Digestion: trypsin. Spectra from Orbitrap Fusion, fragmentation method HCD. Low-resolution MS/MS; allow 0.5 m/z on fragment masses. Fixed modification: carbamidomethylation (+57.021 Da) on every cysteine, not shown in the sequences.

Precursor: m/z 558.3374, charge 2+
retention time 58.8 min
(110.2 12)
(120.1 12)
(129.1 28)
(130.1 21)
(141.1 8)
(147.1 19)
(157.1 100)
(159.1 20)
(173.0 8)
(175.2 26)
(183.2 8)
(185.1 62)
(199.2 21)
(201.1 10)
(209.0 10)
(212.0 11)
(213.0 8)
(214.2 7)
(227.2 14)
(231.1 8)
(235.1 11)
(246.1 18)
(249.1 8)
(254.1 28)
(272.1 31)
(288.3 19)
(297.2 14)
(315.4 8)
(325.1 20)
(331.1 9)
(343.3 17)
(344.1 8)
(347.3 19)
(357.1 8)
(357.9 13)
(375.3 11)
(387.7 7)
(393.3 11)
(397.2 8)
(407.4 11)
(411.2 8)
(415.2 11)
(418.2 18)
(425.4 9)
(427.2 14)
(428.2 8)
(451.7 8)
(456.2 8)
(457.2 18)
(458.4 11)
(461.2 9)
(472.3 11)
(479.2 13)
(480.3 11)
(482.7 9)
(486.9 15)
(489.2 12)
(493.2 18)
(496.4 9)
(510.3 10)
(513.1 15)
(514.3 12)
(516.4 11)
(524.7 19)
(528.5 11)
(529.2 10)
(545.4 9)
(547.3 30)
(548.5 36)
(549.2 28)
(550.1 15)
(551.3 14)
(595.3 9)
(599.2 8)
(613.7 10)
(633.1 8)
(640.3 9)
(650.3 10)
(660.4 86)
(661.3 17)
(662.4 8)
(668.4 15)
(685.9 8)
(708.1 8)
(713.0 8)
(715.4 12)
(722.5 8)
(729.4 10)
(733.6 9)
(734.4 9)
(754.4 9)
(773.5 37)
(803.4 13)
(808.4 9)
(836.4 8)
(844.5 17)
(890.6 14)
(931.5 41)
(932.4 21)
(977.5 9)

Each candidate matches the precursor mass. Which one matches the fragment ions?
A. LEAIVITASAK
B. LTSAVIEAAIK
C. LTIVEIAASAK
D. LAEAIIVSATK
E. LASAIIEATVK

The answer is LASAIIEATVK, option E. The matched b and y ions number 2 for A, 5 for B, 3 for C, 3 for D and 15 for E.

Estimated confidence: high, 99%
Interpreted peaks: 147.1 (y1) | 246.1 (y2) | 347.3 (y3) | 418.2 (y4) | 547.3 (y5) | 660.4 (y6) | 773.5 (y7) | 844.5 (y8) | 931.5 (y9) | 185.1 (b2) | 272.1 (b3) | 343.3 (b4) | 456.2 (b5) | 129.1 (y1-H2O) | 529.2 (y5-H2O) | 254.1 (b3-H2O) | 325.1 (b4-H2O) | 157.1 (a2) | 661.3 (y6+i) | 932.4 (y9+i)